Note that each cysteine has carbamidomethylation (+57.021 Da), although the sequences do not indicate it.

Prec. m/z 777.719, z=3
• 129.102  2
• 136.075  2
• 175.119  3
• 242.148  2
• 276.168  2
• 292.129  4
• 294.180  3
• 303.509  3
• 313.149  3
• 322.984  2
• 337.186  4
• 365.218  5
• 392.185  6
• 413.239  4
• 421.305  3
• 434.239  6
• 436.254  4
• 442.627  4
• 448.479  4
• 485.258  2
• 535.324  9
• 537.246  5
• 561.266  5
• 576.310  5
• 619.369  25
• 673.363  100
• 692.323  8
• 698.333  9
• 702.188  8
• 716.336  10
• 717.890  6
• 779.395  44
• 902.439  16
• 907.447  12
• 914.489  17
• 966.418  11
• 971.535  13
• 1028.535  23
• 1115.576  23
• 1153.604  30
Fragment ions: 673.363 y7+, 1028.535 y12+, 1115.576 y13+, 914.489 y10+, 902.439 y21++, 971.535 y11+, 716.336 b9+, 698.333 b9-H2O+, 434.239 y4+, 576.310 y6+, 337.186 y7++, 175.119 y1+, 313.149 internal PGAS, 242.148 internal GAL, 276.168 y2+
Peptide call: AAGSGALGMPGASSTSGGGALPAASATR
Estimated confidence: 0.90
Competing matches: nothing close
Mods: none
Calculated monoisotopic mass: 2330.1285 Da
Backbone bonds with an ion: 11 of 27
Observed mass: 2330.135 Da
Stretches of unproven order: A1-L7, G8-M9, P10-T15, G19-L21, S25-A26

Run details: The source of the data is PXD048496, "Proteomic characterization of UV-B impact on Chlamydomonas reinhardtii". The biological material was derived from Chlamydomonas reinhardtii. Cells disrupted with glass beads; membrane-enriched pellet solubilized in SDS/Laemmli, stacked in NuPAGE gel, in-gel trypsin digestion; nanoLC-MS/MS on a C18 column with 120-min gradient, Q Exactive HF, label-free. Conditions of this sample: material: cells, membrane-enriched pellet; treatment: control (UV-B blocked); time: 16 h; medium: High Salt Medium. Digestion: trypsin. Measurements were performed with Q Exactive HF as the instrument.